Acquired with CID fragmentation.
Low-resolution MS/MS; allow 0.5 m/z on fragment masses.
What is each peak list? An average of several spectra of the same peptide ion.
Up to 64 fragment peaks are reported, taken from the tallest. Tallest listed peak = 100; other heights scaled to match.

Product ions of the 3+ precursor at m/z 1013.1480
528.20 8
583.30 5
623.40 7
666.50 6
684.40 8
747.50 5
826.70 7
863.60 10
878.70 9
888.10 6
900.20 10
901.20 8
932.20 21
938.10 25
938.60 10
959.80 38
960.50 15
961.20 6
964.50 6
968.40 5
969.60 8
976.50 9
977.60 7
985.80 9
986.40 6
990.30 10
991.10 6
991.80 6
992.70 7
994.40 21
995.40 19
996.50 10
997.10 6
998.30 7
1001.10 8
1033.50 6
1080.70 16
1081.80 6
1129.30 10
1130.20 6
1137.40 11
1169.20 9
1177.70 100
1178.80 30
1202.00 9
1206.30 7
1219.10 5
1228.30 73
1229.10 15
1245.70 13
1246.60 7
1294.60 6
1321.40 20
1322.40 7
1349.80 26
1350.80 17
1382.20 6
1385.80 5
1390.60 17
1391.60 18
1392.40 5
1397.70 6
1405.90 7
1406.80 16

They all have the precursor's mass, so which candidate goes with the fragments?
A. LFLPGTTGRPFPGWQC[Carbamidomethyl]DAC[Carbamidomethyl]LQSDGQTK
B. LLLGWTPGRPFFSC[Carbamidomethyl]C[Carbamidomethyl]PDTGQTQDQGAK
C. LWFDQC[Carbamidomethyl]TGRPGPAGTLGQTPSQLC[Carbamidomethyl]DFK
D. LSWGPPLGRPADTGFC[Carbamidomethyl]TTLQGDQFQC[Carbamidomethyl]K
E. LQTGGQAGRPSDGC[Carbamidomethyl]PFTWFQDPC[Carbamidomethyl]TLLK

B, that is, LLLGWTPGRPFFSC[Carbamidomethyl]C[Carbamidomethyl]PDTGQTQDQGAK. Matches (b and y ions) = 6 for A, 19 for B, 3 for C, 3 for D and 3 for E.

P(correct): 99%
Identified fragments: y21^2 1177.70, y22^2 1228.30, y24^2 1349.80, y9 932.20, b9 994.40, y23^2 1321.40, b20-NH3^2 or b20-H2O^2 1137.40, y16^2 or y24^3 900.20, y20^2 1129.30, b9-H2O 976.50, b6 684.40, y15^2 826.70, b9-H2O isotope 977.60, y25^2 1405.90, y10 1033.50, b24^2 1382.20, b12 1385.80, b5 583.30